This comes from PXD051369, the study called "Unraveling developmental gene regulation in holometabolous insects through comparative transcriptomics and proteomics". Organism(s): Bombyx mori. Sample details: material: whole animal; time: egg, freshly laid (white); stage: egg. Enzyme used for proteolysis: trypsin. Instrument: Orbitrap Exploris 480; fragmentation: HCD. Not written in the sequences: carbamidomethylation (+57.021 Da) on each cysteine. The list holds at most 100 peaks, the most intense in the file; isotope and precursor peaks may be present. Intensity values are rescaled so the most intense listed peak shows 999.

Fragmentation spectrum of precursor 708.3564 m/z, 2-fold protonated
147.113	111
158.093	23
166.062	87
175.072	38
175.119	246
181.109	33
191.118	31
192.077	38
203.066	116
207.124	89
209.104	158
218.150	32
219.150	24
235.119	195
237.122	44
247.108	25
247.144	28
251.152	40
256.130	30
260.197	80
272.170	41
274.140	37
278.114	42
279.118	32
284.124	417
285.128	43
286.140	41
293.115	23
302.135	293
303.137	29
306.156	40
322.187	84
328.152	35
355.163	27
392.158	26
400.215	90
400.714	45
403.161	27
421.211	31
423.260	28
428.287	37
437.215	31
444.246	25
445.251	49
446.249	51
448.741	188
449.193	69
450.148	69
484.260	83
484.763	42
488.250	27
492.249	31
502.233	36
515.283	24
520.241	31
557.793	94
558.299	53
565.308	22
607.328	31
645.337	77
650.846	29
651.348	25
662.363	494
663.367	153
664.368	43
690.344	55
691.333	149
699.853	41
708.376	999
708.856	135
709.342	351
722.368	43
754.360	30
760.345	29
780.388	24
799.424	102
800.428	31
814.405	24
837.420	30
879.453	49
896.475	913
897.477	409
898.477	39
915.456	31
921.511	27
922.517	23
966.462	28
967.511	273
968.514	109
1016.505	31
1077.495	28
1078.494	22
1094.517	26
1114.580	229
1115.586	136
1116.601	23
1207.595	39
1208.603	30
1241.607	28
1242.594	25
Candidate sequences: {"DSVFAPHPKFDR": 0.99}
Modified residues: none
Molecular formula: C65H94N18O18
Calculated monoisotopic mass: 1414.6993 Da
Explained intensity: 61%
Backbone bonds with an ion: 10 of 11
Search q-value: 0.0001
Observed mass: 1414.698 Da
Labelled peaks: 175.119 y1, 437.215 y3, 565.308 y4, 662.363 y5, 799.424 y6, 400.215 y6++, 896.475 y7, 448.741 y7++, 967.511 y8, 484.260 y8++, 1114.580 y9, 557.793 y9++, 607.328 y10++, 650.846 y11++, 203.066 b2, 302.135 b3, 520.241 b5, 754.360 b7, 1241.607 b11, 158.093 y1-NH3, 645.337 y5-NH3, 879.453 y7-NH3, 284.124 b3-H2O, 502.233 b5-H2O, 175.072 a2, 274.140 a3, 492.249 a5, 207.124 internal PH-CO, 219.150 internal VF-CO, 235.119 internal PH, 247.144 internal VF, 306.156 internal APH, 488.250 internal PKFD, 722.368 internal PHPKFD, 285.128 b3-H2O isotope, 303.137 b3 isotope, 400.714 y6++ isotope, 484.763 y8++ isotope, 558.299 y9++ isotope, 651.348 y11++ isotope, 663.367 y5 isotope, 664.368 y5 2nd isotope, 800.428 y6 isotope, 897.477 y7 isotope, 898.477 y7 2nd isotope, 968.514 y8 isotope, 1115.586 y9 isotope